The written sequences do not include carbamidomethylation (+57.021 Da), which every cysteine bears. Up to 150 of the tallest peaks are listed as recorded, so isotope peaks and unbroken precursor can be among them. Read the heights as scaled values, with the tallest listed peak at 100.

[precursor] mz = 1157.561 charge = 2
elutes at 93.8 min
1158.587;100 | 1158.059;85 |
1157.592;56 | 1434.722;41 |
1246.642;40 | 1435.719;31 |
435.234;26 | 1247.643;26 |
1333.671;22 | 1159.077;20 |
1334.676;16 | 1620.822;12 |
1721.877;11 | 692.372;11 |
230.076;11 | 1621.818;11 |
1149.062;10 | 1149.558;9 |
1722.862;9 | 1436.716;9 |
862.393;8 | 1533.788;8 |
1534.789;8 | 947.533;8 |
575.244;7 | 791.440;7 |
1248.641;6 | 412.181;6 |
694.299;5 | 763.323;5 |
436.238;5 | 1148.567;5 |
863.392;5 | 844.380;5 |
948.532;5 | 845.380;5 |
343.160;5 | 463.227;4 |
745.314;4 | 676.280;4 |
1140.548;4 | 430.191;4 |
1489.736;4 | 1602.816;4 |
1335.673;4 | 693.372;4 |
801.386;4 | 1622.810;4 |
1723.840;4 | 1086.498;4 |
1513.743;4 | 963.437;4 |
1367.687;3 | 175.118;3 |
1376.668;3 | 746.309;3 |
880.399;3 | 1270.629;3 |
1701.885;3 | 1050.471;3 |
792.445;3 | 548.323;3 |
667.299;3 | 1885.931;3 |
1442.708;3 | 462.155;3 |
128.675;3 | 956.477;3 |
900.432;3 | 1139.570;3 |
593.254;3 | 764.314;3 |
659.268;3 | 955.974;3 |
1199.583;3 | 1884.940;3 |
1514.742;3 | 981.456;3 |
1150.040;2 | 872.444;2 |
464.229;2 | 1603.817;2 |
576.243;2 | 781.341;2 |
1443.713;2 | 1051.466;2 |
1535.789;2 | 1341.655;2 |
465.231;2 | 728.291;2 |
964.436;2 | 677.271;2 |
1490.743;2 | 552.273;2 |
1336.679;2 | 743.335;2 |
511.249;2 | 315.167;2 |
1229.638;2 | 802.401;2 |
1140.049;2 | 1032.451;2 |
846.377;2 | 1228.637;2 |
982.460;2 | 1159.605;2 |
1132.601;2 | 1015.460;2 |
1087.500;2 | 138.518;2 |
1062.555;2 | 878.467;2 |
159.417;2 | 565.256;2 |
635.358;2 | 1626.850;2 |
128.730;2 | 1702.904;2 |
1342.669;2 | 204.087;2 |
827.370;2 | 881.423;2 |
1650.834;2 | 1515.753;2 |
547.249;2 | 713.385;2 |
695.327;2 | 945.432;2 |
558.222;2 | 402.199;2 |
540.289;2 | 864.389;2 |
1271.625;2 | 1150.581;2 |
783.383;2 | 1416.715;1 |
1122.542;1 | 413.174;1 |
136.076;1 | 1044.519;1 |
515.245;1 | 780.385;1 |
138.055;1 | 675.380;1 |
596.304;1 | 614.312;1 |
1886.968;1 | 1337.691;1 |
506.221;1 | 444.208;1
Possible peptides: {"ESDLDKLATAAIADVCTPGNPR": "strong"}
Monoisotopic mass: 2313.1271 Da
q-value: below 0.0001
Order not shown by the fragments: E1-L7, V15-T17, P18-P21
Assignments: 175.12: y1, 540.29: y5, 783.38: b7-H2O, 801.39: b7, 872.44: b8, 900.43: y8, 955.97: b19-H2O^2+, 956.48: b19-H2O^2+ isotope, 1015.46: y9, 1044.52: b10, 1086.50: y10, 1087.50: y10 isotope, 1148.57: p-H2O^2+, 1149.06: p-NH3^2+, 1149.56: p-NH3^2+ isotope, 1199.58: y11, 1228.64: b12, 1229.64: b12 isotope, 1270.63: y12, 1271.63: y12 isotope, 1341.66: y13, 1342.67: y13 isotope, 1442.71: y14, 1443.71: y14 isotope, 1513.74: y15, 1514.74: y15 isotope, 1515.75: y15 2nd isotope
Probably co-isolated: NNLSYTSVTSPSDGVVGSIPYR/2 at m/z 1157.07, with 435.23: y3, 692.37: y6, 791.44: y7, 947.53: y9, 1062.56: y10, 1246.64: y12, 1333.67: y13, 1434.72: y14, 1533.79: y15, 1620.82: y16, 1721.88: y17, 1884.94: y18

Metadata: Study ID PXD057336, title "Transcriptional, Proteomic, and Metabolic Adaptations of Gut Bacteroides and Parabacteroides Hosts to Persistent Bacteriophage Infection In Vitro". Digest: trypsin. The measurements used Orbitrap Exploris 480 as the mass spectrometer and HCD for fragmentation.